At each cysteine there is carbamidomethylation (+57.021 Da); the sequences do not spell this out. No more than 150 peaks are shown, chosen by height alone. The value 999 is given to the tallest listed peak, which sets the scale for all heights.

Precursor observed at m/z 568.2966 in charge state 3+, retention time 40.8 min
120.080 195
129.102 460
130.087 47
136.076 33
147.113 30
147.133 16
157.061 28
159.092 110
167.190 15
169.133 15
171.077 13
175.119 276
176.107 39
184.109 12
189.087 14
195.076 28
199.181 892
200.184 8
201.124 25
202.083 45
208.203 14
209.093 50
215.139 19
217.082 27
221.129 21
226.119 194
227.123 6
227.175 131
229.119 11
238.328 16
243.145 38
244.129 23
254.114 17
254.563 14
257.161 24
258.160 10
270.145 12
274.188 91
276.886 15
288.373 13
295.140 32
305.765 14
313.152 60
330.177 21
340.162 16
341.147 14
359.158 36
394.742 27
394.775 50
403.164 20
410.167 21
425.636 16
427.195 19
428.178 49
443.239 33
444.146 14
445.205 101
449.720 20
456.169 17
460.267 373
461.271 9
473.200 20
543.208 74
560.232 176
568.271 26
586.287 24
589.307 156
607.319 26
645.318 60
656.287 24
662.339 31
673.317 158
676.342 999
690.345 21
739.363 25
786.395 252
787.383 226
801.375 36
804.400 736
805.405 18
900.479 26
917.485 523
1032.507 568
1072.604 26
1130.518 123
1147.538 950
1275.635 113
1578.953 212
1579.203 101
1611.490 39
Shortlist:
#1 IISNKDDIQSEWVR	0.99
Modifications: none | Intensity explained: 69% | Bonds covered: 11 of 13
Fragment annotation: y1 = 175.119, y2 = 274.188, y3 = 460.267, y4 = 589.307, y5 = 676.342, y6 = 804.400, y7 = 917.485, y8 = 1032.507, y9 = 1147.538, y10 = 1275.635, b2 = 227.175, b7 = 786.395, y2-NH3 = 257.161, y3-NH3 = 443.239, y9-NH3 = 1130.518, a2 = 199.181, SE-CO internal = 189.087, IS internal = 201.124, SN internal = 202.083, SE internal = 217.082, DI internal = 229.119, NK internal = 243.145, KD internal = 244.129, SNK internal = 330.177, KDD internal = 359.158, SEW internal = 403.164, SNKD internal = 445.205, NKDD internal = 473.200, immonium W = 159.092, a2 13C = 200.184, y3 13C = 461.271, y6 13C = 805.405

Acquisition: The sample material stems from Schistosoma mansoni. Recorded for this sample: material: esophageal fragment; time: adult, 45 days after mouse infection. Digestion of the proteins employed trypsin.